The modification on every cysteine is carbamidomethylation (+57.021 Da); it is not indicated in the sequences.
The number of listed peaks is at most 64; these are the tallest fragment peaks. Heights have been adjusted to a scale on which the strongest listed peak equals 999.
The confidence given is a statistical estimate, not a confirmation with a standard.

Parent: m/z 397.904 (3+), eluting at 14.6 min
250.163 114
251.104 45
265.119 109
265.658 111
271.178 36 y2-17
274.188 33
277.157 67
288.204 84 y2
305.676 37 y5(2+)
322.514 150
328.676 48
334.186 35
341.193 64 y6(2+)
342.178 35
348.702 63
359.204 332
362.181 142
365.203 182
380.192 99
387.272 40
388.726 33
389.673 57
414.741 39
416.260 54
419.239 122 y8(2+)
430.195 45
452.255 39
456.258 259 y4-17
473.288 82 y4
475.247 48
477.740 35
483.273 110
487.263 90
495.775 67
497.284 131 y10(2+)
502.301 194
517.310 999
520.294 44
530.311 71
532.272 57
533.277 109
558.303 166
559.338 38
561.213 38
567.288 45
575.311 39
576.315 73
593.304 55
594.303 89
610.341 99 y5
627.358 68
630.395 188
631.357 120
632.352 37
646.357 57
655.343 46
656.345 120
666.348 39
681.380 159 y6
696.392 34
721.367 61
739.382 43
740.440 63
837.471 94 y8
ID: VVGVGVAHQGLR (0.99)
Formula: C52H90N18O14
Matched intensity: 19%
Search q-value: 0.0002
Source protein: Glutamine-dependent NAD(+) synthetase (nadE, Q1CXA5)
Protein positions: 84-95
Measured neutral mass: 1190.690 Da
Order not shown by the fragments: G3-V4, G5-V6, Q9-G10, L11-R12

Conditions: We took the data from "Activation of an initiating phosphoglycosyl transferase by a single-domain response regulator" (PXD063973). Sample: Myxococcus xanthus DK 1622. Sample details: strain: DK1622 background; material: cells. The proteins underwent trypsin digestion. MS/MS on Orbitrap Exploris 480, fragmentation by HCD.